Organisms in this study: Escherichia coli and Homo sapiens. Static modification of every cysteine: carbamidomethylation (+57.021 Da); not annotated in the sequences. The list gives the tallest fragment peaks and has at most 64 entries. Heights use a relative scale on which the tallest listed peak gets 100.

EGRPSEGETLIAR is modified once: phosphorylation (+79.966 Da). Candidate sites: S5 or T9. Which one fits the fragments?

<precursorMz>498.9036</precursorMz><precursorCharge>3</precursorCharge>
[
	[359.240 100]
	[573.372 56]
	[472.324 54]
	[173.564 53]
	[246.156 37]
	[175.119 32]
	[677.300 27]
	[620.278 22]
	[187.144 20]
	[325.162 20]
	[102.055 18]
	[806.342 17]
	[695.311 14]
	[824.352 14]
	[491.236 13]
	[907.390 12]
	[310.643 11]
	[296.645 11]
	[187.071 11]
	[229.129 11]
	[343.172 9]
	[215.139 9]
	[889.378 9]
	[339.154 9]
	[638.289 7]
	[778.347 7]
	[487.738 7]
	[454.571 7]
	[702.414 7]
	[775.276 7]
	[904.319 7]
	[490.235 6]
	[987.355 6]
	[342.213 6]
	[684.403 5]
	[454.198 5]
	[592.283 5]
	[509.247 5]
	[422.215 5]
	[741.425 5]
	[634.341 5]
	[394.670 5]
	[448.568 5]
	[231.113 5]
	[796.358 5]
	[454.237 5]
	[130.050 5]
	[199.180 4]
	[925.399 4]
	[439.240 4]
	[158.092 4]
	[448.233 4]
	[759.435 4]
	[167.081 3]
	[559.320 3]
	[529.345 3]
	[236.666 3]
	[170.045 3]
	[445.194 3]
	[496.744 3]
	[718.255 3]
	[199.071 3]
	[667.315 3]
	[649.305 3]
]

The site of modification is S5; the peptide is EGRPS[+79.9663]EGETLIAR. Evidence: y5 at 573.372, y6 at 702.414 and y7 at 759.435. Fits S5. Does not fit T9.

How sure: 99%
Assignments:
m/z 102.055: a1
m/z 158.092: y1-NH3
m/z 175.119: y1
m/z 187.071: b2
m/z 187.144: int TL-CO
m/z 215.139: int TL
m/z 229.129: y2-NH3
m/z 236.666: y4^2
m/z 246.156: y2
m/z 325.162: b3-H2O
m/z 342.213: y3-NH3
m/z 343.172: b3
m/z 359.240: y3
m/z 422.215: b4-H2O
m/z 472.324: y4
m/z 509.247: b5-H3PO4
m/z 573.372: y5
m/z 634.341: y12-H3PO4^2
m/z 638.289: b6-H3PO4
m/z 684.403: y6-H2O
m/z 695.311: b7-H3PO4
m/z 702.414: y6
m/z 718.255: b6-H2O
m/z 741.425: y7-H2O
m/z 759.435: y7
m/z 775.276: b7-H2O
m/z 824.352: b8-H3PO4
m/z 904.319: b8-H2O
m/z 925.399: b9-H3PO4